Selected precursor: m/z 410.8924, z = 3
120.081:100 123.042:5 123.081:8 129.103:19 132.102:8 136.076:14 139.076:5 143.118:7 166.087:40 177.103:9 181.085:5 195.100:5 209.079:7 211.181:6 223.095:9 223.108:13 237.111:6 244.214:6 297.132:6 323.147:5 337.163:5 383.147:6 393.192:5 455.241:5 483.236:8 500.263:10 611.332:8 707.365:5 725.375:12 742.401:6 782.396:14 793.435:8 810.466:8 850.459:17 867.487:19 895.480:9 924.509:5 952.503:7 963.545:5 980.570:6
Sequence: RYYKNIGLGF (99%)
Modified residues: none | Molecular formula: C59H87N15O14 | Calculated mass: 1229.6557 Da | Bond coverage: 6 of 9 | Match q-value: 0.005 | Protein match: Small ribosomal subunit protein uS17 (RPS11, P62280) | Protein's organism: Homo sapiens
Peaks accounted for:
120.081 100 Imm-F
123.042 5 ?
123.081 8 ?
129.103 19 ?
132.102 8 ?
136.076 14 Imm-Y
139.076 5 ?
143.118 7 ?
166.087 40 y1
177.103 9 ?
181.085 5 ?
195.100 5 ?
209.079 7 ?
211.181 6 ?
223.095 9 ?
223.108 13 y2
237.111 6 ?
244.214 6 ?
297.132 6 ?
323.147 5 ?
337.163 5 ?
383.147 6 ?
393.192 5 ?
455.241 5 a3
483.236 8 b3
500.263 10 ?
611.332 8 b4
707.365 5 b5-H2O
725.375 12 b5
742.401 6 ?
782.396 14 ?
793.435 8 ?
810.466 8 ?
850.459 17 ?
867.487 19 a7
895.480 9 b7
924.509 5 ?
952.503 7 ?
963.545 5 ?
980.570 6 ?

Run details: Derived from Homo sapiens. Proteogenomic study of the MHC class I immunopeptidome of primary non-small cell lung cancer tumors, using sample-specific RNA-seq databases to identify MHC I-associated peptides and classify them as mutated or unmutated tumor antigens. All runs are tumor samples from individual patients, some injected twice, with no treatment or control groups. A protease was not used on the sample before the peptides were measured. Instrument for these spectra: orbitrap.